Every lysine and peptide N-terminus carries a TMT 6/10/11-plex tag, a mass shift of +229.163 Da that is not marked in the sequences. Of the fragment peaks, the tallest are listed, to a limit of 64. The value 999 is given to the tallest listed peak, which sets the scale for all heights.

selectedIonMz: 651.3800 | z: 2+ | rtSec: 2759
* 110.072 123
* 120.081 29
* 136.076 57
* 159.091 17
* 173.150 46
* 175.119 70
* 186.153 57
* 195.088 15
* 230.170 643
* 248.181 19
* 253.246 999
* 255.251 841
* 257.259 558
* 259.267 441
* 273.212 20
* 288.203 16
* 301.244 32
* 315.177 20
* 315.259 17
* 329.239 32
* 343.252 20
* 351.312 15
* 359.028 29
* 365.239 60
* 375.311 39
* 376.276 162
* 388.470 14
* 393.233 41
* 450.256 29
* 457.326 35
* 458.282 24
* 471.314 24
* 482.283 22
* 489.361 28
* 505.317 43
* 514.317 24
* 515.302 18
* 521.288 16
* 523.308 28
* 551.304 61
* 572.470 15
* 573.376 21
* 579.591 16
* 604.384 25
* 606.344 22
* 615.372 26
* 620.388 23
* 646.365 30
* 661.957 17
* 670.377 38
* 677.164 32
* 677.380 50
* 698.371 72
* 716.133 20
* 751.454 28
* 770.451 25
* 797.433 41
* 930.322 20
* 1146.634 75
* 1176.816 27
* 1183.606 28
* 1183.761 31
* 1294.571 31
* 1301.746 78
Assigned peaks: 120.08 [imm. F] | 136.08 [imm. Y] | 230.17 [tag ion] | 365.24 [a1] | 376.28 [y1] | 393.23 [b1] | 450.26 [b2] | 505.32 [y2] | 523.31 [a3] | 551.30 [b3] | 604.38 [y3] | 670.38 [a4] | 698.37 [b4] | 751.45 [y4] | 797.43 [b5] | 1301.75 [precursor]
Assignment: YGTFVEK
P(correct): 90%
Chemical formula: C56[13C]8H98N10[15N]2O16 | Theoretical neutral mass: 1300.7433 Da | Precursor mass error: +1.7 ppm | Bonds covered: 6 of 6 | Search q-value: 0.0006

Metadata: Sample: Lathyrus oleraceus subsp. oleraceus. Recorded for this sample: material: seed protein isolate. Peptides were generated by digestion with trypsin. MS/MS acquired on Q Exactive.